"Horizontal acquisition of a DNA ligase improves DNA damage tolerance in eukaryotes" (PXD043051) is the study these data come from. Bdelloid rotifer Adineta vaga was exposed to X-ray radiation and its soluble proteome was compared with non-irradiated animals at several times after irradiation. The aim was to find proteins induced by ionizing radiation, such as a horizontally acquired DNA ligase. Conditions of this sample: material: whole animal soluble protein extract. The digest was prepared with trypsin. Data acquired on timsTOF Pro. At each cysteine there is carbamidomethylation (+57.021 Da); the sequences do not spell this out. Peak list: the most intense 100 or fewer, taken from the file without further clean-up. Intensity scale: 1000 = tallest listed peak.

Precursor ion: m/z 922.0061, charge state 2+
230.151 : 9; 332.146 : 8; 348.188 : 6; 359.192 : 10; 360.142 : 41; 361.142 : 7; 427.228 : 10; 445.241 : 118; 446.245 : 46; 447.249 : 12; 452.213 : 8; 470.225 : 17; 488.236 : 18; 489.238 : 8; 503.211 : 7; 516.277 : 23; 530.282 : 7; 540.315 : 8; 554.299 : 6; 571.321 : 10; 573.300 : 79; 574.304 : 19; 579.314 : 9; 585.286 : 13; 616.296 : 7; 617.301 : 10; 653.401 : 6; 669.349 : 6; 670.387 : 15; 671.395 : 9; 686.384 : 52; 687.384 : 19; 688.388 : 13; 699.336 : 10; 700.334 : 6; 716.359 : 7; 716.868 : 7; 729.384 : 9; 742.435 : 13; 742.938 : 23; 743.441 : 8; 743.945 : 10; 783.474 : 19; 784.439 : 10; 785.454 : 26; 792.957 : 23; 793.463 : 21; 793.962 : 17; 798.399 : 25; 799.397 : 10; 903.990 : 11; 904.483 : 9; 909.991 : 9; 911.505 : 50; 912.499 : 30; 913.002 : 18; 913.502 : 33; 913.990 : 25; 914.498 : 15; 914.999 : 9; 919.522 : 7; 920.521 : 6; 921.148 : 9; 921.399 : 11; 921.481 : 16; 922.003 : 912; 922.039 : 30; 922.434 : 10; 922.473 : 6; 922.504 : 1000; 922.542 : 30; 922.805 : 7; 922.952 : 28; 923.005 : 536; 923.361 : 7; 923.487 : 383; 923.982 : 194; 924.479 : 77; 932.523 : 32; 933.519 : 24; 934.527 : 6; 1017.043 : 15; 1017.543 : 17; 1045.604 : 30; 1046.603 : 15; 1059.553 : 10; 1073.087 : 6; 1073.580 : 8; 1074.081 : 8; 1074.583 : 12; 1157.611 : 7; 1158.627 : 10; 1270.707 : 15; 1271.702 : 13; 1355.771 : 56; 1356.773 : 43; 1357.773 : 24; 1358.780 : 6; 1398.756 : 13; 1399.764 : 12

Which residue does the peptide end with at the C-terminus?
The residue is lysine (K).

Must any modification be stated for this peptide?
Yes, as follows: acetylation on the N-terminus.

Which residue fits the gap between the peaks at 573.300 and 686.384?
Observed difference: 113.084. Matching residue: leucine or isoleucine (L/I). Residue mass: 113.084.

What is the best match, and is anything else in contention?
{"(+42.01)-TDTKPNVIFVIGAPGSGK": 0.99}

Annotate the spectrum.
230.151	int. TK
332.146	a(3)
348.188	y(4)
360.142	b(3)
361.142	b(3) isotope
427.228	y(5)-H2O
445.241	y(5)
446.245	y(5) isotope
447.249	y(5) 2nd isotope
470.225	b(4)-H2O
488.236	b(4)
489.238	b(4) isotope
516.277	y(6)
571.321	int. PNVIF
573.300	y(7)
574.304	y(7) isotope
579.314	b(10) 2+
585.286	b(5)
669.349	y(8)-NH3
686.384	y(8)
687.384	y(8) isotope
688.388	y(8) 2nd isotope
699.336	b(6)
700.334	b(6) isotope
742.435	y(15) 2+
784.439	y(16)-NH3 2+
785.454	y(9)
792.957	y(16) 2+
793.463	y(16) 2+ isotope
793.962	y(16) 2+ 2nd isotope
798.399	b(7)
799.397	b(7) isotope
913.502	p-NH3 2+
922.003	p 2+
932.523	y(10)
933.519	y(10) isotope
934.527	y(10) 2nd isotope
1045.604	y(11)
1046.603	y(11) isotope
1157.611	b(10)
1270.707	b(11)
1271.702	b(11) isotope
1355.771	y(14)
1356.773	y(14) isotope
1357.773	y(14) 2nd isotope
1358.780	y(14) 3rd isotope
1398.756	b(13)
1399.764	b(13) isotope

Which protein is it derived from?
UMP/CMP kinase (EDS130_LOCUS17547, A0A814KP39, Adineta ricciae), residues 2 to 19.

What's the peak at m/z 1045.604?
The annotation at m/z 1045.604 is y(11), which stands for the last 11 residues (IFVIGAPGSGK), charge 1+.